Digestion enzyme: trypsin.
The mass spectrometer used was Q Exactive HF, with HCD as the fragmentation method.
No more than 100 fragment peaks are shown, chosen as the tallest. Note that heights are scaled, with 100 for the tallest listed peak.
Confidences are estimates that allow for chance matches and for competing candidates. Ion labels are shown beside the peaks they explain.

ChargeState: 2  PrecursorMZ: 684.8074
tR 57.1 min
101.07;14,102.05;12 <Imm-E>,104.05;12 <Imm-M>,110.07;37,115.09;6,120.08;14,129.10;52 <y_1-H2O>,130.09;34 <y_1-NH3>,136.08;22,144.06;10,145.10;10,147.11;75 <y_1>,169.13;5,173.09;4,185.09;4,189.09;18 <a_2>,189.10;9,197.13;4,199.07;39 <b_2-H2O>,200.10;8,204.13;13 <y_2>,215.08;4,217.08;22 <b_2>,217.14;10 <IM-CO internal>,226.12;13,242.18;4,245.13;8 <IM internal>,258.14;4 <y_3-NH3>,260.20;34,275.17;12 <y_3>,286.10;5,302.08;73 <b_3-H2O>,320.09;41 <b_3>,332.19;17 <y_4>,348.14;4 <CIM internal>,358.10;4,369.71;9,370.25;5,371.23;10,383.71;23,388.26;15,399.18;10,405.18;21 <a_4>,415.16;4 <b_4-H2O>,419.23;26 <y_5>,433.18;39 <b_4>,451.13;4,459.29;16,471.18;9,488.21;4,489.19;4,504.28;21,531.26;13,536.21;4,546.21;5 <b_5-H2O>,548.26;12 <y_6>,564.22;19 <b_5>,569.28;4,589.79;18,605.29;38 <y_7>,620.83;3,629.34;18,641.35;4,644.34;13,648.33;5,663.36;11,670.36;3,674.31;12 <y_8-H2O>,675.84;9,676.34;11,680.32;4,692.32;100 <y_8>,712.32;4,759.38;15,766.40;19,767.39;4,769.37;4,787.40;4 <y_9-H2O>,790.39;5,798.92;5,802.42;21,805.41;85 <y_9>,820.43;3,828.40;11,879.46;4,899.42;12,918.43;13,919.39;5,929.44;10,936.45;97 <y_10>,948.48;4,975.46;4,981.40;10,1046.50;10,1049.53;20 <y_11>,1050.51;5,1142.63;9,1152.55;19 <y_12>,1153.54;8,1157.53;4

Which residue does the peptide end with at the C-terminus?
Lysine, written K.

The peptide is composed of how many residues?
The peptide has 14 residues.

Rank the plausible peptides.
DTCIMISGESGAGK [highly likely, 90%]

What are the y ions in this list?
y1, y2, y3, y4, y5, y6, y7, y8, y9, y10, y11 and y12.

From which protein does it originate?
Unconventional myosin-Id (Myo1d, Q5SYD0), residues 95 to 108.

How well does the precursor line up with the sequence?
Error in ppm: -4.3 (calculated m/z 684.8103).